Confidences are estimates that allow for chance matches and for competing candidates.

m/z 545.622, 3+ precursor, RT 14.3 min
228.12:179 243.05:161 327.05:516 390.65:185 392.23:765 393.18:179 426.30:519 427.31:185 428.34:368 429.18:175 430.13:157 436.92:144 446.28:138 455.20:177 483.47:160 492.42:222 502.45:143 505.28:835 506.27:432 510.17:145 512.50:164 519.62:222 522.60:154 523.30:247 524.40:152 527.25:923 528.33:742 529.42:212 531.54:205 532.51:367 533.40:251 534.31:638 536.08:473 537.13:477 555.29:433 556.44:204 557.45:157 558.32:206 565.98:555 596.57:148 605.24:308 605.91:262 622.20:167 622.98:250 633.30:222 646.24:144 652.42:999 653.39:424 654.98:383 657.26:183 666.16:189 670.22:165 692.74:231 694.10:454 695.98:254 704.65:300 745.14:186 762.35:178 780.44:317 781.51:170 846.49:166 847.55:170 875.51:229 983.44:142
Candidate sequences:
1) INVVEGNEQFISASK, probability 0.99
Mods: none; Theoretical neutral mass: 1633.8312 Da; Bond coverage: 12 of 14; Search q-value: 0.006; Source protein: Serine protease 1 (PRSS1, P00760); Measured neutral mass: 1633.844 Da; Peptide ends: one end was not made by the enzyme; Order not fixed by the main ion series: I1-N2, A13-S14
Fragment annotation: 392.23: y4, 505.28: y5, 652.42: y6, 780.44: y7, 390.65: y7²⁺, 455.20: y8²⁺, 512.50: y9²⁺, 605.24: y11²⁺, 654.98: y12²⁺, 704.65: y13²⁺, 228.12: b2, 426.30: b4, 555.29: b5, 428.34: b8²⁺, 983.44: b9, 492.42: b9²⁺, 565.98: b10²⁺, 666.16: b12²⁺, 745.14: b14²⁺, 483.47: b9-H2O²⁺, 393.18: y4 M+1, 427.31: b4 M+1, 556.44: b5 M+1, 653.39: y6 M+1, 781.51: y7 M+1

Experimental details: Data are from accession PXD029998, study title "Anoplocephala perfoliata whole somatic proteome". The specimen is from Anoplocephala perfoliata. Worms homogenised in phosphate buffer with Triton X-100 and protease inhibitors; 100,000 g soluble fraction, TCA/acetone precipitated, 12.5% 1D SDS-PAGE, Coomassie, 10 bands per lane, in-gel trypsin digestion; UltiMate 3000 nanoLC with Orbitrap Fusion MS/MS. Sample details: material: whole adult worms, somatic protein; extract: soluble cytosolic protein (100,000 g supernatant). Digest: trypsin. MS/MS acquired on Orbitrap Fusion. MS2 resolution: low (0.5 m/z tolerance).